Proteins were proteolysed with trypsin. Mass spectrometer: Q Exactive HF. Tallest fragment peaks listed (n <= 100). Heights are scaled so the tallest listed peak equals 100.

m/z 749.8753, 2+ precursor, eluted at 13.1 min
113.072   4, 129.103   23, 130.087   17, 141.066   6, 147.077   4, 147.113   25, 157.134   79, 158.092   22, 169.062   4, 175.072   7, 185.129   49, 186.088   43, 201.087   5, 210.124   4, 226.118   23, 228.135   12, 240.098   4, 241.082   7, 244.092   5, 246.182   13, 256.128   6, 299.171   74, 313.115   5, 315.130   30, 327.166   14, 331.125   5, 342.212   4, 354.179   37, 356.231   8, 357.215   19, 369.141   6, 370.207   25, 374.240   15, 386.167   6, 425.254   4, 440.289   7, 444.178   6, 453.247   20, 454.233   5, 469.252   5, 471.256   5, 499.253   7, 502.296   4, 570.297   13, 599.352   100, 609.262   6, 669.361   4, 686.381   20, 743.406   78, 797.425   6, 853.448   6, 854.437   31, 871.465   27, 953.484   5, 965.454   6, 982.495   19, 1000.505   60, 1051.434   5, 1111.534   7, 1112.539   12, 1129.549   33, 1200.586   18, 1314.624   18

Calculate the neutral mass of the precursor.
Take the m/z, subtract 1.00728, multiply what remains by 2, and you get 1497.736 Da.

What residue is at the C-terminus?
That is lysine (K).

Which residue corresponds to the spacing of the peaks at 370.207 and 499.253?
Here the gap is 129.046, a match for glutamate (E) with its residue mass of 129.043.

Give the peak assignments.
147.113 (y1 +K); 246.182 (y2 +V); 374.240 (y3 +Q); 502.296 (y4 +Q); 599.352 (y5 +P); 686.381 (y6 +S); 743.406 (y7 +G); 871.465 (y8 +Q); 1000.505 (y9 +E); 1129.549 (y10 +E); 1200.586 (y11 +A); 1314.624 (y12 +N); 185.129 (b2 +AI); 299.171 (b3 +N); 370.207 (b4 +A); 499.253 (b5 +E); 129.103 (y1-18); 130.087 (y1-17); 356.231 (y3-18); 357.215 (y3-17); 669.361 (y6-17); 853.448 (y8-18); 854.437 (y8-17); 982.495 (y9-18); 1111.534 (y10-18); 157.134 (a2); 342.212 (a4); 471.256 (a5); 158.092 (internal NA-28); 186.088 (internal NA); 201.087 (internal AE); 226.118 (internal PQ); 228.135 (internal IN); 315.130 (internal NAE); 354.179 (internal PQQ); 453.247 (internal PQQV)

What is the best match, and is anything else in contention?
AINAEEQGSPQQVK
Confidence: 0.99